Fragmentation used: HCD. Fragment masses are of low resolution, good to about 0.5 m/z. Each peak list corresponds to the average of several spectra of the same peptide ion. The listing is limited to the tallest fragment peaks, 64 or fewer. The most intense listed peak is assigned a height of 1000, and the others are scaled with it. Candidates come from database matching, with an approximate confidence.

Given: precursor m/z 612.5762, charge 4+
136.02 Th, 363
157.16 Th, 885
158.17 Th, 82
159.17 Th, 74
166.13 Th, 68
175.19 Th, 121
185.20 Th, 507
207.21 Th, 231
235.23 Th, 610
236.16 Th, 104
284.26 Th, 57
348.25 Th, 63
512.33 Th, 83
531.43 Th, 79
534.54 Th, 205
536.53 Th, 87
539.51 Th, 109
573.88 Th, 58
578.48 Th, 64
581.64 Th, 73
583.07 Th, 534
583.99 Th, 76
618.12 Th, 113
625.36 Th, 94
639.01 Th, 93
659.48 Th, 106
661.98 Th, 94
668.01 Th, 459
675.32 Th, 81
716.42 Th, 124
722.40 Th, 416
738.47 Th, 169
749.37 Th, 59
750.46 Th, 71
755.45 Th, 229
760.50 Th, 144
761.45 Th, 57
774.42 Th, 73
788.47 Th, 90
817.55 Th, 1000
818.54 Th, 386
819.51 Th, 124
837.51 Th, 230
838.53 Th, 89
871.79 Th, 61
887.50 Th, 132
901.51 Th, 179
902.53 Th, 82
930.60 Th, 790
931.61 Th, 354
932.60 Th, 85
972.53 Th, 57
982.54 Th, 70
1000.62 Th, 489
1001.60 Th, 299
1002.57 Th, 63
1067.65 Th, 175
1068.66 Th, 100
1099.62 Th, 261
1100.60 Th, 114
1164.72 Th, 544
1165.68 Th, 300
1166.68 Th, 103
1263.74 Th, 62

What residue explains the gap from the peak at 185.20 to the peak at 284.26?
It works out to 99.06, which fits valine (V) (residue mass 99.07).

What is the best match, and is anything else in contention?
ALVYSGDHDLLVPHLGTQAWVR
Probability: 99%

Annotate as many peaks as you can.
817.55: y(7), 157.16: a(2) or y(1)-H2O, 930.60: y(8), 1164.72: y(10), 583.07: y(10)++, 185.20: b(2), 668.01: y(18)+++, 722.40: y(19)+++, 818.54: y(7) M+1, 136.02: immonium Y, 931.61: y(8) M+1, 1165.68: y(10) M+1, 755.45: y(20)+++, 534.54: y(9)++ or b(5), 1067.65: y(9), 760.50: y(6), 175.19: y(1), 659.48: y(5), 1068.66: y(9) M+1, 639.01: y(17)+++, 536.53: b(10)++, 531.43: y(4), 581.64: y(15)+++, 750.46: b(14)-H2O++, 1263.74: y(11), 871.79: y(15)++, 761.45: y(6) M+1, 284.26: b(3)

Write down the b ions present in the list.
b2, b3 and b10.

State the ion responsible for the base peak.
For m/z 817.55, the assignment is y(7): the last 7 residues (GTQAWVR), charge 1+.